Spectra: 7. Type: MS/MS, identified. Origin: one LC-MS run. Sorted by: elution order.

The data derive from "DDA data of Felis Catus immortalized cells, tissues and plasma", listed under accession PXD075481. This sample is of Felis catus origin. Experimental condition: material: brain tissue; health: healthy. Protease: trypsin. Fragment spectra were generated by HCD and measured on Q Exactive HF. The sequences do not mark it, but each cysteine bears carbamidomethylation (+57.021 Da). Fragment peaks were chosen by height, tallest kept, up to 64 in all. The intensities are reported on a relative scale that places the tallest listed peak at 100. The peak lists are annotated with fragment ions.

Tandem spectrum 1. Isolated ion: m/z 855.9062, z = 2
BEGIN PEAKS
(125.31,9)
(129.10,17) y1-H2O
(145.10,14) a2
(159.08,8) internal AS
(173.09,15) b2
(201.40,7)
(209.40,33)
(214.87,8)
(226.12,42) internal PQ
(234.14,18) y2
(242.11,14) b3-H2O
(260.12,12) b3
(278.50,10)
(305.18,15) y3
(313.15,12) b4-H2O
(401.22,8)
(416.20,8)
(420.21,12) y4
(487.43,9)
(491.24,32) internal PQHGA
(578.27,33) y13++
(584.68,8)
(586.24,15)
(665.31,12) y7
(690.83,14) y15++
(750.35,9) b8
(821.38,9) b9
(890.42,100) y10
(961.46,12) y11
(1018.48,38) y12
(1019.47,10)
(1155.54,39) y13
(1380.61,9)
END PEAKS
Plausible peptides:
* TASAPQHGAPGAGSTDASK [very high, 99%]
Modifications: none; Molecular formula: C69H111N23O28; Explained intensity: 78%; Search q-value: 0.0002

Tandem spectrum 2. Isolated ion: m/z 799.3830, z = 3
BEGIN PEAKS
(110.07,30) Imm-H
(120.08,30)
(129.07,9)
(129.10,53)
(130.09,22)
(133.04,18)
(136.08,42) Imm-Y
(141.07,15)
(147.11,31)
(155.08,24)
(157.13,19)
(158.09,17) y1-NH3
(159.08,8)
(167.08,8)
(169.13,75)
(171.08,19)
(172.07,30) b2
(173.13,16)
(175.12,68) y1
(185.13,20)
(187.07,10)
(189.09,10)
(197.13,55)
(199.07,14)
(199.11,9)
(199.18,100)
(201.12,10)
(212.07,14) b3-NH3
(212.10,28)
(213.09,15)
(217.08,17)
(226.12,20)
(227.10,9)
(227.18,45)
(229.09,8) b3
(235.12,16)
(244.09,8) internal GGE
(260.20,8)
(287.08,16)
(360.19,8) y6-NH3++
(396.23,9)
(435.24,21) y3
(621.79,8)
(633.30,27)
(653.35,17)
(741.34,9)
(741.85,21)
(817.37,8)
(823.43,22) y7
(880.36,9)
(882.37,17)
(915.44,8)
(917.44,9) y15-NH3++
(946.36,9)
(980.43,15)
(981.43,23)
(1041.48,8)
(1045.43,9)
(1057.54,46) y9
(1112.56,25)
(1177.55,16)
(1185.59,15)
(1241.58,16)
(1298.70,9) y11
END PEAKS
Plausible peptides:
* NGGETSEM(+15.99)YLIQPHSSITPYR [high, 90%]
Modifications: oxidation on M8; Molecular formula: C103H158N28O36S; Explained intensity: 25%; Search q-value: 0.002

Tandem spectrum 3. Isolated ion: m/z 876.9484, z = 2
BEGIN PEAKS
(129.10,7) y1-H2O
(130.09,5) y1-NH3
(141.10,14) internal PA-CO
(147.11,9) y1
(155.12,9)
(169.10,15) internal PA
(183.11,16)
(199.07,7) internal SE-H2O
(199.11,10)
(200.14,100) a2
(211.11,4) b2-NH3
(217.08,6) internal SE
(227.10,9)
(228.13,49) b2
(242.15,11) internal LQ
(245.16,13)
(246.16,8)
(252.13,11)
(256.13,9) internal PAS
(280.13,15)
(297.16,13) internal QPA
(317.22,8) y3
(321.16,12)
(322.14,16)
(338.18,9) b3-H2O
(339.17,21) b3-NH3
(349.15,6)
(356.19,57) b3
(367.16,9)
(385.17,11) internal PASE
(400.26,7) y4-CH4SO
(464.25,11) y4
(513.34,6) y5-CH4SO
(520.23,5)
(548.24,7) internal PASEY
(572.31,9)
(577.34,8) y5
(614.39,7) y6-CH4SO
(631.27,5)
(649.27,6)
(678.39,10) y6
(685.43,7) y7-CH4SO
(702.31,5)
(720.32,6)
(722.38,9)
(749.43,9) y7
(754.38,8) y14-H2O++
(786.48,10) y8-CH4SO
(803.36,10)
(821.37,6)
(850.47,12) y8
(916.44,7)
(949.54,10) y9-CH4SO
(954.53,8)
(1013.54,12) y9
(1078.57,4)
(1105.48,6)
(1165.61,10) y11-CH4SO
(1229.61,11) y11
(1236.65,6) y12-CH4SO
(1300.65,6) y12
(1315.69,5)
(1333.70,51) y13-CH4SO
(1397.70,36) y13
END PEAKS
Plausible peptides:
* NLQPASEYTATLM(+15.99)AVK [very high, 99%]
Modifications: oxidation on M13; Molecular formula: C76H125N19O26S; Explained intensity: 73%; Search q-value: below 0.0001

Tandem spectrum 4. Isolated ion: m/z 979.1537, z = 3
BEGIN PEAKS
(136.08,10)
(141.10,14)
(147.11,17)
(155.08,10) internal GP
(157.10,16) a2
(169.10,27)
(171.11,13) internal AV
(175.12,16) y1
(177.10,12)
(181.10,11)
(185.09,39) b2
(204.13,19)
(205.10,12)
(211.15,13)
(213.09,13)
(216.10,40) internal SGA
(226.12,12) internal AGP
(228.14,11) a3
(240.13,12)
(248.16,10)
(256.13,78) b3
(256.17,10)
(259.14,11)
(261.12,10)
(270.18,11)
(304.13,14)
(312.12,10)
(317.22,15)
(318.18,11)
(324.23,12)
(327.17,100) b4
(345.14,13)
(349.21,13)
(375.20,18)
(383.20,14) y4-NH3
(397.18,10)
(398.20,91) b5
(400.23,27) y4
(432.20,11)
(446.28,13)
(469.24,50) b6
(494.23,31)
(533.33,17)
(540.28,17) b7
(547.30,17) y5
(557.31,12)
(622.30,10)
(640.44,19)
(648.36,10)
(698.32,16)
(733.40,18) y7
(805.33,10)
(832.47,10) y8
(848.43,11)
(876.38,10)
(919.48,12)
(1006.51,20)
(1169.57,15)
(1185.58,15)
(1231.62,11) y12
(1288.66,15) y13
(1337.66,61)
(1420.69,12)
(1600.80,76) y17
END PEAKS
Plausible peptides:
* (+42.01)-AAAAAAAGPGAGGAGTAVPSGAGPCAAVSVFPGAR [high, 90%]
Modifications: acetylation on the N-terminus; Molecular formula: C125H199N39O41S; Explained intensity: 52%; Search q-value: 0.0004
Likely co-fragmented peptide: GFLGVM(+15.99)PAYSAAEDALTTK, charge 2, m/z 979.48; its peaks: y1 147.11, b2 205.10, y2 248.16, b3 318.18, y3 349.21, b4 375.20, y5 533.33, y6 648.36, y8 848.43, y10 1006.51, y11 1169.57, y13 1337.66

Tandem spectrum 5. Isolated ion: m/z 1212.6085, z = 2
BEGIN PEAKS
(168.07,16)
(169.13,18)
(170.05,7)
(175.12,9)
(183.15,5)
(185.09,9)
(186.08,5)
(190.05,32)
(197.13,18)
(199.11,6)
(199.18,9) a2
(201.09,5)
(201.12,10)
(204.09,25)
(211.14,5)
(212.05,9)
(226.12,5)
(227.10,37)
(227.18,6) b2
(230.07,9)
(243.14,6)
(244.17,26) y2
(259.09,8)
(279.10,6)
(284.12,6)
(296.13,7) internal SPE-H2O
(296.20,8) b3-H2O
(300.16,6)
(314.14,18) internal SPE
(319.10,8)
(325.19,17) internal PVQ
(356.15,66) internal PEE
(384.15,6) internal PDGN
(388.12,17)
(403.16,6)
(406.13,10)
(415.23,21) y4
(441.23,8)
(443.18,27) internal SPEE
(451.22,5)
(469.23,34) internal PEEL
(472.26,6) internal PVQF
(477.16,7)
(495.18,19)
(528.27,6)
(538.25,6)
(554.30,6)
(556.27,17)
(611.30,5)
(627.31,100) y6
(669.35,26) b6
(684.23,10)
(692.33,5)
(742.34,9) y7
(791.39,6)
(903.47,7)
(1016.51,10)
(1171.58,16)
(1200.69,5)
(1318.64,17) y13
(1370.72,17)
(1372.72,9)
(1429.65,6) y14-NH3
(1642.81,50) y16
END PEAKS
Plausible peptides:
* LISPEELPVQFGGTLTDPDGNPK [high, 90%]
Modifications: none; Molecular formula: C108H170N26O37; Explained intensity: 49%; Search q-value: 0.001

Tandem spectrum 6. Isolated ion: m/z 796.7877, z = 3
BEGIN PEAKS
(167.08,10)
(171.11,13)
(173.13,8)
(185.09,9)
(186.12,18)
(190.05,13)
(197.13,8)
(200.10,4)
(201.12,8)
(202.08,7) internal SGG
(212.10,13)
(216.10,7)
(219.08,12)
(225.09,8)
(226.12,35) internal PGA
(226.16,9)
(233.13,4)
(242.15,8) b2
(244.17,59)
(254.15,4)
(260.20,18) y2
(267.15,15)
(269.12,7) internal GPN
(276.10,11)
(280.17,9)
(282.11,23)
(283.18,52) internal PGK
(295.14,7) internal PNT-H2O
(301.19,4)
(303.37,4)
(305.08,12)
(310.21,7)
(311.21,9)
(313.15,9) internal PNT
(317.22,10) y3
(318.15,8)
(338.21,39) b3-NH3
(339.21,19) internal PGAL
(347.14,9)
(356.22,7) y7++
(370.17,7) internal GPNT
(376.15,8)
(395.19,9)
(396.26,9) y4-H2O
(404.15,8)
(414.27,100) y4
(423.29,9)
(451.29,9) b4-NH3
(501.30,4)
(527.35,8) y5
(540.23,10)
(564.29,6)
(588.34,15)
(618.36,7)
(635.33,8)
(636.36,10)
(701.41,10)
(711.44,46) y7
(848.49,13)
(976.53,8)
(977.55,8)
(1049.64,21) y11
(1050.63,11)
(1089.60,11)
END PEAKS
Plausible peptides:
* QILLGPNTGLSGGMPGALPSLPGKL [high, 90%]
Modifications: none; Molecular formula: C107H182N28O31S; Explained intensity: 47%; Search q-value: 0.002

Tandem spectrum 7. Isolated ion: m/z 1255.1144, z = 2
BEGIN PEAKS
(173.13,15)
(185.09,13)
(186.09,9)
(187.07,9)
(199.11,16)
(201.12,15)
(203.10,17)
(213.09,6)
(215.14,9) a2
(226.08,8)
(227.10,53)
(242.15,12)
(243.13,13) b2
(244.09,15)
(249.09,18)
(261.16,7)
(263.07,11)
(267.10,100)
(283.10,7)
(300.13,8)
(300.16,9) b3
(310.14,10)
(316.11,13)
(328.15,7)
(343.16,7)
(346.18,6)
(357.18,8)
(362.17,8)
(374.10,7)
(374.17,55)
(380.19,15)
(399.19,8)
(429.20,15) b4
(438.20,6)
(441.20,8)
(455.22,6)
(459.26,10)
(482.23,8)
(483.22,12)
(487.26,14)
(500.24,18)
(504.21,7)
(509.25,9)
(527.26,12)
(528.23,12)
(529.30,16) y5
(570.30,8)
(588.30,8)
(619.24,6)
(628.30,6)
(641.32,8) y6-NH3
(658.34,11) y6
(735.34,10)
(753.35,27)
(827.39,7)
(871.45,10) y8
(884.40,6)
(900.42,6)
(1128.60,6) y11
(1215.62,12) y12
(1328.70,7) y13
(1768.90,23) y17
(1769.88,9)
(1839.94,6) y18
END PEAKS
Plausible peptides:
* IEGEIQAPDLDISSGINVEGPDIK [high, 90%]
Modifications: none; Molecular formula: C108H177N27O41; Explained intensity: 17%; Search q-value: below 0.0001